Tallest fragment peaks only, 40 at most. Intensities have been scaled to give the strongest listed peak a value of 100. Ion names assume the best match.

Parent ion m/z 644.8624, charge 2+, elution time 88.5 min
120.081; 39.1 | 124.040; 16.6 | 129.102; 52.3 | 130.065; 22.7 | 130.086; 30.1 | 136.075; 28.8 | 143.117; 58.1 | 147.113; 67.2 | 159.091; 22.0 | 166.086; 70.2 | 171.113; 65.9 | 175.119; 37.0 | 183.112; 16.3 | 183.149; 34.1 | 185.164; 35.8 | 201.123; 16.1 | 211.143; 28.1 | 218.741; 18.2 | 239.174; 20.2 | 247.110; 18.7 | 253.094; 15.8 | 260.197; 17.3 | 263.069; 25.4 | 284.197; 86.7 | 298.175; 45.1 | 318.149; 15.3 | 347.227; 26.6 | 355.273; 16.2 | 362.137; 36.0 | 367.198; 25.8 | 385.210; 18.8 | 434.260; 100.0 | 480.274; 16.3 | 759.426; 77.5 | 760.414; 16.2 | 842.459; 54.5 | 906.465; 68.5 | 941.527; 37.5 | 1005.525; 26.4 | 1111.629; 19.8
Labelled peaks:
* 129.102 = y1-H2O+
* 130.086 = y1-NH3+
* 143.117 = a2+
* 147.113 = y1+
* 171.113 = b2+
* 183.112 = int. IS-H2O
* 183.149 = int. PI-CO
* 201.123 = int. IS
* 211.143 = int. PI
* 247.110 = int. VM(ox)
* 260.197 = y2+
* 263.069 = int. M(ox)D
* 284.197 = b3+
* 298.175 = int. PIS
* 347.227 = y3+
* 362.137 = int. VM(ox)D
* 385.210 = int. PISS
* 434.260 = y4+
* 759.426 = y7+
* 842.459 = y8-CH4SO+
* 906.465 = y8+
* 941.527 = y9-CH4SO+
* 1005.525 = y9+
* 1111.629 = y11-CH4SO+
ID: LGIVM(ox)DPISSIK
Probability: 0.99
Mods: oxidation on M5 | Elemental formula: C57H101N13O18S | Error: -0.4 ppm | Explained intensity: 71% | Bonds covered: 8 of 11 | Organism: Proteus mirabilis | Precursor neutral mass: 1287.710 Da | Stretches of unproven order: L1-G2, D6-I8

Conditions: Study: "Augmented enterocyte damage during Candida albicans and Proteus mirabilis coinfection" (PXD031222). Organisms in this study: Candida albicans and Proteus mirabilis HI4320. Sample conditions: strain: HI4320; medium: KBM cell culture medium; treatment: none (unconditioned medium); time: 5 h. Digestion of the proteins employed trypsin. For these measurements the instrument was Q Exactive HF.